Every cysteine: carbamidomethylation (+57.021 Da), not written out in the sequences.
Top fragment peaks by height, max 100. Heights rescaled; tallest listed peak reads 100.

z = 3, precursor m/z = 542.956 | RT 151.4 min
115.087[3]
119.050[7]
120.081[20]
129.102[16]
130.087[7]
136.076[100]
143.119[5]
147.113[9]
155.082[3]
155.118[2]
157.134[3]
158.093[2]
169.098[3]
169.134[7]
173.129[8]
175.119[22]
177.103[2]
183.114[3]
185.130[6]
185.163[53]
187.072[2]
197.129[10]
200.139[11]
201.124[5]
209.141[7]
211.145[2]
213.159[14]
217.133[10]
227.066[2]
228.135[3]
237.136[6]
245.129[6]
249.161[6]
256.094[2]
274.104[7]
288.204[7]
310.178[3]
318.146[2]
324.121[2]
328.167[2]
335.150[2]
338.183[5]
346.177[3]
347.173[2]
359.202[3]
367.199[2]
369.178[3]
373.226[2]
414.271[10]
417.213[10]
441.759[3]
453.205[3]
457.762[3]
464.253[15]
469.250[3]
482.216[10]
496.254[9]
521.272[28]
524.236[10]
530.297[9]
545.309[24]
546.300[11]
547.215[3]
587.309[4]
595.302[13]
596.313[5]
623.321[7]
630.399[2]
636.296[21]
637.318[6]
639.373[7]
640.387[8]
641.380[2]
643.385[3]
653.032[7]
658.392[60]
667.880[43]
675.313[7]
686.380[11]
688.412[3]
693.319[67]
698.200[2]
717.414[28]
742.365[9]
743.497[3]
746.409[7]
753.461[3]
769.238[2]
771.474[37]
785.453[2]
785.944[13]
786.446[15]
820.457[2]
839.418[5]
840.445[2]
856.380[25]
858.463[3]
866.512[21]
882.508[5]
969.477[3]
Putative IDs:
1. KPFTAILYGN(+0.98)GPGYK - 99%
Modifications: deamidation on N10
Protein match: Alkaline phosphatase, tissue-nonspecific isozyme (ALPL, P05186)
Protein positions: 408-422
Organism: Homo sapiens
Observed mass: 1625.846 Da
Annotation:
mz,ion
147.113,y1+
310.178,y2+
367.199,y3+
464.253,y4+
521.272,y5+
636.296,y6+
693.319,y7+
856.380,y8+
969.477,y9+
373.226,b3+
545.309,b5+
658.392,b6+
771.474,b7+
129.102,y1-H2O+
130.087,y1-NH3+
640.387,b6-H2O+
753.461,b7-H2O+
630.399,a6+
155.082,int(GP)
157.134,int(AI-CO)
185.130,int(AI)
217.133,int(PF-CO)
245.129,int(PF)
318.146,int(PGY)
328.167,int(PFT-H2O)
346.177,int(PFT)
417.213,int(PFTA)
530.297,int(PFTAI)
643.385,int(PFTAIL)
120.081,imm(F)
136.076,imm(Y)

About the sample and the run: organism=Homo sapiens. Experimental condition: material: high-grade serous ovarian tumour tissue; clinical group: high-grade serous ovarian cancer. Enzymatic digestion was performed using trypsin. Fragmentation | HCD.